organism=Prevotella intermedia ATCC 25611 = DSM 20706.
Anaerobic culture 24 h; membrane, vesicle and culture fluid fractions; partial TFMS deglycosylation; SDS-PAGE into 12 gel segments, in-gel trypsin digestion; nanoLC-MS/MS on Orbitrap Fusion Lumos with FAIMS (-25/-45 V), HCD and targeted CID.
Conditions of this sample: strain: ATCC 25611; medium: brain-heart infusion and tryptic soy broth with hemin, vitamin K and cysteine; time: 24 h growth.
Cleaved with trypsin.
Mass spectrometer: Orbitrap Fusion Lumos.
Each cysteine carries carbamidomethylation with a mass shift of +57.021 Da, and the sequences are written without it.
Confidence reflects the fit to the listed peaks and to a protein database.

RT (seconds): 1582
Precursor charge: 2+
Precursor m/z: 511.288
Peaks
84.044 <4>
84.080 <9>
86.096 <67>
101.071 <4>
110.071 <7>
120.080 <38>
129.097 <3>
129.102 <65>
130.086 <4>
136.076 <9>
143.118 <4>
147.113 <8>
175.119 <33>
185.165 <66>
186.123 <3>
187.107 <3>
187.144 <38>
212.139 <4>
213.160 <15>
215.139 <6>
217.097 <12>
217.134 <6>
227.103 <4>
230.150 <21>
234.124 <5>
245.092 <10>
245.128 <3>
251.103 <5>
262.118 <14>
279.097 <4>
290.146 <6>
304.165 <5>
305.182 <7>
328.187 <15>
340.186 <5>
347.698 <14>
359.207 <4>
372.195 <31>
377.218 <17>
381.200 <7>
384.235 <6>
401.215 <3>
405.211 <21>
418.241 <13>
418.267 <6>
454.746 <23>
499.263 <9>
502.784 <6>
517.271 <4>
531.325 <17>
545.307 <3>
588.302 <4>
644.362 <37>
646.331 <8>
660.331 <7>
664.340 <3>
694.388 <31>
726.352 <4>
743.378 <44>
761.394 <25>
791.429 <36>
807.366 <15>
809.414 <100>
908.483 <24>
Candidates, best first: {"IVDYLKDR": "99%"}
Elemental formula: C46H76N12O14 | Calculated monoisotopic mass: 1020.5604 Da | Cleavages seen: 7 of 7 | Measured neutral mass: 1020.561 Da
Fragment annotation:
- 175.119: y1
- 290.146: y2
- 418.241: y3
- 531.325: y4
- 694.388: y5
- 347.698: y5^2+
- 809.414: y6
- 405.211: y6^2+
- 908.483: y7
- 454.746: y7^2+
- 213.160: b2
- 328.187: b3
- 401.215: y3-NH3
- 185.165: a2
- 251.103: internal-DY-CO
- 279.097: internal-DY
- 84.080: immonium K-NH3
- 86.096: immonium L/I
- 136.076: immonium Y
Probable second peptide in the scan: TKFPELTGK [z=2] - y1 147.113, b2 230.150, y3 305.182, b3 377.218, y4 418.267, y6 644.362, y7 791.429